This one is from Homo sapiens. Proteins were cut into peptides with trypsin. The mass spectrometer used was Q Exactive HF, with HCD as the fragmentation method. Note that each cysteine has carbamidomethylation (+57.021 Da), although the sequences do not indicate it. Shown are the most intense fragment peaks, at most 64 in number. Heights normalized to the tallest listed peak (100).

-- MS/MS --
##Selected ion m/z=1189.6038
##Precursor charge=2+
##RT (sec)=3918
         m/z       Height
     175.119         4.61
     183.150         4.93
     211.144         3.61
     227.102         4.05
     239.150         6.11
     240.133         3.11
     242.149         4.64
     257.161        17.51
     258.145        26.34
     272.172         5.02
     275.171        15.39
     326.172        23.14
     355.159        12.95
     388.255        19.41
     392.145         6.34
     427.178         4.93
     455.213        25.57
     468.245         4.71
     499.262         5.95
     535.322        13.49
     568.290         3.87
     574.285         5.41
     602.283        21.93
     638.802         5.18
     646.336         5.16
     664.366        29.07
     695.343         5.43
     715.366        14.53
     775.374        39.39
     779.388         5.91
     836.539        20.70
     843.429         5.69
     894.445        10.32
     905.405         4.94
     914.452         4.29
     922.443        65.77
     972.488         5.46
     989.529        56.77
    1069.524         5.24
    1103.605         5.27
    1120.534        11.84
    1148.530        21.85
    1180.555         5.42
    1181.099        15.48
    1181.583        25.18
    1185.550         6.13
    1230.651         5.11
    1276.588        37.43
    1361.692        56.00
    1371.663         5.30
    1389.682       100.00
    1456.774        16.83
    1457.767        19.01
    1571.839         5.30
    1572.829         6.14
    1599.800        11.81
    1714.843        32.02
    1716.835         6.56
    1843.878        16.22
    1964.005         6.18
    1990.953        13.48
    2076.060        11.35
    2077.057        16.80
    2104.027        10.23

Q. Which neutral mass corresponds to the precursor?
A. 2377.193 Da, where the mass equals 2 times (m/z − 1.00728).

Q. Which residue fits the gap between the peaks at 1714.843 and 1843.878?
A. Delta = 129.035; match: glutamate (E) (residue mass 129.043).

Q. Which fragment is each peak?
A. y2 at 275.171; y3 at 388.255; y4 at 535.322; y5 at 664.366; y6 at 779.388; y8 at 989.529; y12 at 1456.774; b4 at 499.262; b5 at 646.336; b6 at 775.374; b7 at 922.443; b9 at 1148.530; b10 at 1276.588; b10++ at 638.802; b11 at 1389.682; b11++ at 695.343; b13 at 1599.800; b14 at 1714.843; b15 at 1843.878; b16 at 1990.953; b17 at 2104.027; y2-H2O at 257.161; y2-NH3 at 258.145; y8-NH3 at 972.488; b7-NH3 at 905.405; b11-H2O at 1371.663; a7 at 894.445; a9 at 1120.534; a11 at 1361.692; precursor-NH3++ at 1181.099; int(LP-CO) at 183.150; int(LP) at 211.144; int(PE) at 227.102; int(QL) at 242.149; int(PLD) at 326.172; int(PEQ) at 355.159; int(DEF) at 392.145; int(PLDE) at 455.213; int(PEQL) at 468.245; int(PLDEF) at 602.283; int(PLDEFL) at 715.366; y12 iso1 at 1457.767

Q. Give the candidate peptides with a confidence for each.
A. INDRFEFPEQLPLDEFLQK
Probability: 99%